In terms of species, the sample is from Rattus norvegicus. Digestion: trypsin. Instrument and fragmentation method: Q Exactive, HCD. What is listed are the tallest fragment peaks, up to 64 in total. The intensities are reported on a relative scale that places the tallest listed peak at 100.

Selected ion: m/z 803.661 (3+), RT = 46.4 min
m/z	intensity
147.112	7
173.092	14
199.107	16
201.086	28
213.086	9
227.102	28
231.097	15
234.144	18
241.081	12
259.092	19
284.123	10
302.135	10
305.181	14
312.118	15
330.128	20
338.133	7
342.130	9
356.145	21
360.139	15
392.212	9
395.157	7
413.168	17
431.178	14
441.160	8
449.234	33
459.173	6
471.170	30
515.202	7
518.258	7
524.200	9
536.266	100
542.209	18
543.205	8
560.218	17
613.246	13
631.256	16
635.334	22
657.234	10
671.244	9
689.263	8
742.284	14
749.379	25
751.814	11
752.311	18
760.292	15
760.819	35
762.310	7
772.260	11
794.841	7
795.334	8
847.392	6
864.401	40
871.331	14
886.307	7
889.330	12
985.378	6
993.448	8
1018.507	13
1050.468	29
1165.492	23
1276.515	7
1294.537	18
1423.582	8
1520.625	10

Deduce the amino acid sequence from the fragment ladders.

From precursor m/z 803.661 and charge 3+, the neutral mass comes to 2407.961 Da.

Here is the y series, read from the C-terminus and starting from water plus a proton (19.018):
y1 147.112: +128.094 = K
y2 234.144: +87.032 = S
y3 305.181: +71.037 = A
y4 392.212: +87.031 = S
y5 449.234: +57.022 = G
y6 536.266: +87.032 = S
y7 635.334: +99.068 = V
y8 749.379: +114.045 = N
y9 864.401: +115.022 = D
y10 993.448: +129.047 = E
y11 1050.468: +57.020 = G
y12 1165.492: +115.024 = D
y13 1294.537: +129.045 = E
y14 1423.582: +129.045 = E
y15 1520.625: +97.043 = P
The whole peptide (MH+) lies 888.34 above the last y ion, matching an open gap

Starting from a proton (1.007), the b series reads from the N-terminus:
b2 201.086: +200.079 = tentatively A + E, or C + P, order unknown
b3 302.135: +101.049 = T
b4 431.178: +129.043 = E
b5 560.218: +129.040 = E
b6 631.256: +71.038 = A
b7 760.292: +129.036 = E
b8 889.330: +129.038 = E

Sequence with mass gaps: (200.079 Da)TEEAEEPEEDGEDNVSGSASK.

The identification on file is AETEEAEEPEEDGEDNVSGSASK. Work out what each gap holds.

AE accounts for the 200.079 gap (calc. 200.080).
Calculated mass 2407.962 Da; observed 2407.961 Da.

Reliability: 99%
Peak annotations:
- y1, 147.11
- a2, 173.09
- int. EP-CO, 199.11
- b2, 201.09
- int. ET-H2O, 213.09
- int. EP, 227.10
- int. ET, 231.10
- y2, 234.14
- int. EE-H2O, 241.08
- int. EE, 259.09
- b3-H2O, 284.12
- b3, 302.14
- y3, 305.18
- int. EEA-H2O, 312.12
- int. EEA, 330.13
- int. EEP-H2O, 338.13
- int. ETE-H2O, 342.13
- int. EEP, 356.15
- int. ETE, 360.14
- y4, 392.21
- b4-H2O, 413.17
- b4, 431.18
- y5, 449.23
- int. EEAE, 459.17
- int. PEED, 471.17
- y6-H2O, 518.26
- y6, 536.27
- b5-H2O, 542.21
- b5, 560.22
- b6-H2O, 613.25
- b6, 631.26
- y7, 635.33
- int. PEEDGE, 657.23
- b7-H2O, 742.28
- y8, 749.38
- y15-H2O^2+, 751.81
- y15-NH3^2+, 752.31
- b7, 760.29
- y15^2+, 760.82
- y9, 864.40
- b8-H2O, 871.33
- b8, 889.33
- y10, 993.45
- y11, 1050.47
- y12, 1165.49
- y13-H2O, 1276.52
- y13, 1294.54
- y14, 1423.58
- y15, 1520.63